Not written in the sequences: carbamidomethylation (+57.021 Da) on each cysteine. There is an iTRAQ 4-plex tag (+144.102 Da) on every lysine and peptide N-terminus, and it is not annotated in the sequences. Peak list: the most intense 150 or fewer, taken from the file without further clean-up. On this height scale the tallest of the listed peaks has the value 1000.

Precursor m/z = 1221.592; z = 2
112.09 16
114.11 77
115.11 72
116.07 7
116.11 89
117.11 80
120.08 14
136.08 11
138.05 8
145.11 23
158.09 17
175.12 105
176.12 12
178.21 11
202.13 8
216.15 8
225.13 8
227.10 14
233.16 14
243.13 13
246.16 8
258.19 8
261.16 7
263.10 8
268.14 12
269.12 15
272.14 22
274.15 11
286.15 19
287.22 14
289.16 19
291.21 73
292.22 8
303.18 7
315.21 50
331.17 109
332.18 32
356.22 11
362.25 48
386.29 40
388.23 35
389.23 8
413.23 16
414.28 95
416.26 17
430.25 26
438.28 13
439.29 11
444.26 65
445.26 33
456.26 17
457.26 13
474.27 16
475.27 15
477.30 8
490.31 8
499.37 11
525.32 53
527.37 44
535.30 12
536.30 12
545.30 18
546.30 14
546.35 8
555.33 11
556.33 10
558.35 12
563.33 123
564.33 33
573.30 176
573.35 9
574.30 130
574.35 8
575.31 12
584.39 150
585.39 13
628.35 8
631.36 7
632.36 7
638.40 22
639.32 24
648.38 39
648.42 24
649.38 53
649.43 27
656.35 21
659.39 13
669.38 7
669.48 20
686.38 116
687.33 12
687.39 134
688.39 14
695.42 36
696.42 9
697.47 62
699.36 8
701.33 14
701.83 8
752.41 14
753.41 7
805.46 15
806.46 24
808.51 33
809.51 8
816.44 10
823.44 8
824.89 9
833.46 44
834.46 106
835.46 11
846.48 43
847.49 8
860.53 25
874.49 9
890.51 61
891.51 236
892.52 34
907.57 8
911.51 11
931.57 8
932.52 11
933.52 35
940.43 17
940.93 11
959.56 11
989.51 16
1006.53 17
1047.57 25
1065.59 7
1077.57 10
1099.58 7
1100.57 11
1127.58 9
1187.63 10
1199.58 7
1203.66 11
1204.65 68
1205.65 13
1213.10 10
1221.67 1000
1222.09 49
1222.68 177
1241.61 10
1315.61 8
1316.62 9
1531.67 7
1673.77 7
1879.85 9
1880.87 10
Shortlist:
- ERPELAASEGGCYTVDFLQR - 0.99
Theoretical neutral mass: 2441.1767 Da
Bond coverage: 12 of 19
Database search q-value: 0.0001
Source protein: Speriolin (Spatc1, Q148B6)
Location: 426-445
Measured neutral mass: 2441.169 Da
Assigned peaks: immonium R-NH3 112.09, reporter 114.11, reporter 115.11, reporter 116.11, reporter 117.11, immonium F 120.08, immonium Y 136.08, tag ion 145.11, y1-NH3 158.09, y1 175.12, y1 isotope 176.12, a1 246.16, b1 274.15, y2-NH3 286.15, y2 303.18, b2-NH3 413.23, y3 416.26, b2 430.25, y4 563.33, y4 isotope 564.33, a4 628.35, b4-NH3 639.32, b4 656.35, b12^2+ 701.33, b12^2+ isotope 701.83, b5-NH3 752.41, b5-NH3 isotope 753.41, b6-NH3 823.44, b7 911.51, b16^2+ 940.43, b16^2+ isotope 940.93, a9 1099.58, b9 1127.58, b11 1241.61, y11 1315.61, y13 1531.67, y15 1673.77, b16 1879.85, b16 isotope 1880.87

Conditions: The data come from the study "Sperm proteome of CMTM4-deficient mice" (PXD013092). This sample is of Mus musculus origin. Conditions of this sample: material: sperm; itraq mix: Cmtm4 knockout and wild type. Enzyme used for proteolysis: trypsin. Recorded on Q Exactive.